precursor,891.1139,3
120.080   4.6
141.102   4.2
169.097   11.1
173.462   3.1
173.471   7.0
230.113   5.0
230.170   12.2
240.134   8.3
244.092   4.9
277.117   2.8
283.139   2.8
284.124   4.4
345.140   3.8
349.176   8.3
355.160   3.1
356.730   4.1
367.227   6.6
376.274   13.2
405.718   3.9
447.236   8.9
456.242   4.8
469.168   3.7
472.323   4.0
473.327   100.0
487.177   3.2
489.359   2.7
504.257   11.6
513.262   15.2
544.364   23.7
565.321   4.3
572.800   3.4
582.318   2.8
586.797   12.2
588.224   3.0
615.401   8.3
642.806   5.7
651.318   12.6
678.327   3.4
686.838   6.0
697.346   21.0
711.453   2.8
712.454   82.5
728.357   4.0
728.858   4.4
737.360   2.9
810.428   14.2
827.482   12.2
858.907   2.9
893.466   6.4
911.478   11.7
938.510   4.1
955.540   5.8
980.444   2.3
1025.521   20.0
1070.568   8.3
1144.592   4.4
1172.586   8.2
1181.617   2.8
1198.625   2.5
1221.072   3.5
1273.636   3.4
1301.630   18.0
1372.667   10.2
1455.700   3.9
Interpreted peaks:
y1 +K[TMT6plex]	376.274
y2 +P	473.327
y3 +A	544.364
y4 +A	615.401
y5 +P	712.454
y5++	356.730
y6 +D	827.482
y7 +Q	955.540
y8 +D	1070.568
y9 +Q	1198.625
b1 +[TMT6plex]-H	367.227
b4 +GGT	582.318
b5 +D	697.346
b5++	349.176
b6 +L	810.428
b6++	405.718
b7 +T	911.478
b7++	456.242
b8 +N	1025.521
b8++	513.262
b9 +F	1172.586
b9++	586.797
b10 +E	1301.630
b10++	651.318
b11 +A	1372.667
b11++	686.838
b12++ +T	737.360
b14++ +QD	858.907
b16++ +QD	980.444
y7-NH3	938.510
b7-H2O	893.466
b7-H2O++	447.236
b8-H2O++	504.257
b10-NH3++	642.806
b11-NH3++	678.327
b12-H2O	1455.700
b12-H2O++	728.357
a9	1144.592
a10	1273.636
PA-CO internal	141.102
PA internal	169.097
TQ internal	230.113
PAA internal	240.134
QD internal	244.092
FE internal	277.117
DPA internal	284.124
TQD internal	345.140
DPAA internal	355.160
QDQD internal	487.177
F immonium	120.080
intact tag	230.170
b12-H2O++ iso1	728.858
Best hit: [TMT6plex]-HGGTDLTNFEATQDQDPAAPK[TMT6plex] (confidence 0.99)
Mods: a TMT 6/10/11-plex tag on the N-terminus and a TMT 6/10/11-plex tag on K21
Molecular formula: C109[13C]8H181N29[15N]2O40
Error: -3.5 ppm
Neutral mass: 2670.320 Da

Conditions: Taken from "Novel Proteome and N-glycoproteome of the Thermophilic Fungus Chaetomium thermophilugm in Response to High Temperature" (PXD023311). Organism of origin: Thermochaetoides thermophila. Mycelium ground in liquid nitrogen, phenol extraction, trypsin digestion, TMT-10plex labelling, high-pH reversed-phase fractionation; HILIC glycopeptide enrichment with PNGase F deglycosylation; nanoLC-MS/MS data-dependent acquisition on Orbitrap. The sample: strain: CGMCC 3.17990; material: mycelium; medium: CCM medium; time: 3 days growth; temperature: 30, 50 and 55 °C mixed in one TMT set; fraction: 5. The protein sample was treated with trypsin for digestion. Fragmentation was carried out by HCD, with Q Exactive Plus as the instrument.